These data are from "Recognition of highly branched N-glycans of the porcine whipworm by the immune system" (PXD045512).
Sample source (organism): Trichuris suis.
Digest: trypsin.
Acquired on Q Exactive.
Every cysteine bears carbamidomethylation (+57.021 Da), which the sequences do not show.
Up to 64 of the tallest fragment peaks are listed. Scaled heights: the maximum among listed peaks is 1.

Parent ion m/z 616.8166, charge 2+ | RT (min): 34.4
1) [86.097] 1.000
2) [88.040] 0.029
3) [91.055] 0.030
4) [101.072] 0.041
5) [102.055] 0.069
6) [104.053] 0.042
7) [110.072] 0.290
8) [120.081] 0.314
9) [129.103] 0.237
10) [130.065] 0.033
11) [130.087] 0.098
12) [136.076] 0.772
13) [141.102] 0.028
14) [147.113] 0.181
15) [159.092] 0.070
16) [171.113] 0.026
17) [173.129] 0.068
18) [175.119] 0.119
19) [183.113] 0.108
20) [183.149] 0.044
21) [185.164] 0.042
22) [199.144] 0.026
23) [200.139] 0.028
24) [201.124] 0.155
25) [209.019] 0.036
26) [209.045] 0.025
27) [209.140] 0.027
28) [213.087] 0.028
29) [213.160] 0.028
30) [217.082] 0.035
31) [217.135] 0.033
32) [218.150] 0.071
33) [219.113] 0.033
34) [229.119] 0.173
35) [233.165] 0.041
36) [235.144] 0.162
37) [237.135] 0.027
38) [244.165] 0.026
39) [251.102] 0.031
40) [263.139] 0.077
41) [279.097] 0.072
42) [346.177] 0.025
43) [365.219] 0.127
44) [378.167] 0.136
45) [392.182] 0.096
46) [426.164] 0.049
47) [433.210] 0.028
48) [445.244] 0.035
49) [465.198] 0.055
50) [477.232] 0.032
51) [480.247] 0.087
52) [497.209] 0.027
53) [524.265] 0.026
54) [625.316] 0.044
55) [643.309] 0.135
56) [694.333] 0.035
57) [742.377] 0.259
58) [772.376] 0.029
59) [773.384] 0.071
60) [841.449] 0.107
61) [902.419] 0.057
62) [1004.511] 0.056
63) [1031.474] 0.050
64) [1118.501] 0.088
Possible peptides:
1) LDYVVYDFAK (prob. 99%)
Theoretical neutral mass: 1231.6125 Da
Precursor error: +5.0 ppm
Bonds covered: 8 of 9
Measured neutral mass: 1231.619 Da
Explained peaks: 86.097 -> imm L/I | 136.076 -> imm Y | 120.081 -> imm F | 742.377 -> y6 | 129.103 -> y1-H2O | 147.113 -> y1 | 229.119 -> b2 | 235.144 -> internal YV-CO | 201.124 -> a2 | 378.167 -> internal DYV | 643.309 -> y5 | 365.219 -> y3 | 841.449 -> y7 | 130.087 -> y1-NH3 | 392.182 -> b3 | 480.247 -> y4 | 263.139 -> internal YV | 279.097 -> internal DY | 218.150 -> y2 | 1004.511 -> y8 | 426.164 -> internal YDF | 219.113 -> internal FA | 477.232 -> internal DYVV | 251.102 -> internal DY-CO | 88.040 -> imm D | 200.139 -> y2-H2O | 199.144 -> internal VV